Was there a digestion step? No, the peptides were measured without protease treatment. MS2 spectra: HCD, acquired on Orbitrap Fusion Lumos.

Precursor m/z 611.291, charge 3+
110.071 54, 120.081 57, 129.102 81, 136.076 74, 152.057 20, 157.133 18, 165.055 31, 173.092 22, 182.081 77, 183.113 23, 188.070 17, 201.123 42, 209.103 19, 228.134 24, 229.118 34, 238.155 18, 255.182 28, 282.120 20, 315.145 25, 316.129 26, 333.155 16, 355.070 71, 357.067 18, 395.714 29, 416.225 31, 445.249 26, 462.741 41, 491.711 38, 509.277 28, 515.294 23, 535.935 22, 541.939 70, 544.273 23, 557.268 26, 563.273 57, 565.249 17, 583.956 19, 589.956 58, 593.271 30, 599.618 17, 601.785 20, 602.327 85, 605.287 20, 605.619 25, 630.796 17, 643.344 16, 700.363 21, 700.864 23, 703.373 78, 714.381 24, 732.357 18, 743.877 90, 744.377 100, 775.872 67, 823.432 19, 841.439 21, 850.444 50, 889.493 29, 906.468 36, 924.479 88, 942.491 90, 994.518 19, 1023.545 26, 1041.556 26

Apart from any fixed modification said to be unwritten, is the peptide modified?
Yes. To report: oxidation on M5.

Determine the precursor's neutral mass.
The expression (m/z − 1.00728) × 3 evaluates to 1830.851 Da.

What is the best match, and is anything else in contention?
GSHSM[+15.9949]RYFFTSVSRPG 0.98

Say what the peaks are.
110.071,imm H
120.081,imm F
136.076,imm Y
173.092,y2
282.120,b3
416.225,y4
491.711,b8++
515.294,y5
563.273,y14+++
565.249,b9++
589.956,prec-CH4SO+++
602.327,y6
605.287,prec-H2O+++
605.619,prec-NH3+++
700.363,y12-CH4SO++
700.864,y12-CH4SO++ M+1
703.373,y7
732.357,y12++
743.877,y13-CH4SO++
744.377,y13-CH4SO++ M+1
775.872,y13++
850.444,y8